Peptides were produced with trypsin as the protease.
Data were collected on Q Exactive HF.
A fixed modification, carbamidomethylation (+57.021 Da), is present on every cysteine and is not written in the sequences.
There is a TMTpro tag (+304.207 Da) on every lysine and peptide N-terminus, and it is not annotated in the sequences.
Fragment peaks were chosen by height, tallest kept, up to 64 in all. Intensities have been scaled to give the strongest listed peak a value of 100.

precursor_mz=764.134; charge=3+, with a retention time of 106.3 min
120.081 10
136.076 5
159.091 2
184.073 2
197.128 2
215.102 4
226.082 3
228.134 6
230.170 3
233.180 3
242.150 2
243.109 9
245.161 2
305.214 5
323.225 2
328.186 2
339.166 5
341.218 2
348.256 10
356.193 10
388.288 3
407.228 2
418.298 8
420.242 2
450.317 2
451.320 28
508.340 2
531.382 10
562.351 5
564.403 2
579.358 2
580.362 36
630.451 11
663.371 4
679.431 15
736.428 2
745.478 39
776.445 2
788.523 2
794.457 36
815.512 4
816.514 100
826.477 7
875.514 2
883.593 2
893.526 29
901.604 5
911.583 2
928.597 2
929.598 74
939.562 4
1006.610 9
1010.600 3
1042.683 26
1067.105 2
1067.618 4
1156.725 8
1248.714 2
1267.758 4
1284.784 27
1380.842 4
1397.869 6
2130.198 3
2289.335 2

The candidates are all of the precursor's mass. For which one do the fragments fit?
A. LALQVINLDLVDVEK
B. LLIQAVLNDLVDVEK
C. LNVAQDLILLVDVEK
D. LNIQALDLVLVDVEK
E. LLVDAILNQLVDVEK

The answer is E, LLVDAILNQLVDVEK.

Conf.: 99%
Fragment ions: {"215.102": "int. VD", "228.134": "int. LN", "242.150": "int. QL", "243.109": "int. NQ", "305.214": "cleaved tag", "328.186": "int. LVD", "341.218": "int. ILN", "356.193": "int. LNQ", "418.298": "b(1)+", "451.320": "y(1)+", "531.382": "b(2)+", "562.351": "y(2)-H2O+", "580.362": "y(2)+", "630.451": "b(3)+", "679.431": "y(3)+", "745.478": "b(4)+", "776.445": "y(4)-H2O+", "788.523": "a(5)+", "794.457": "y(4)+", "816.514": "b(5)+", "875.514": "y(5)-H2O+", "893.526": "y(5)+", "901.604": "a(6)+", "911.583": "b(6)-H2O+", "929.598": "b(6)+", "1006.610": "y(6)+", "1042.683": "b(7)+", "1156.725": "b(8)+", "1248.714": "y(8)+", "1267.758": "b(9)-NH3+", "1284.784": "b(9)+", "1380.842": "b(10)-NH3+", "1397.869": "b(10)+"}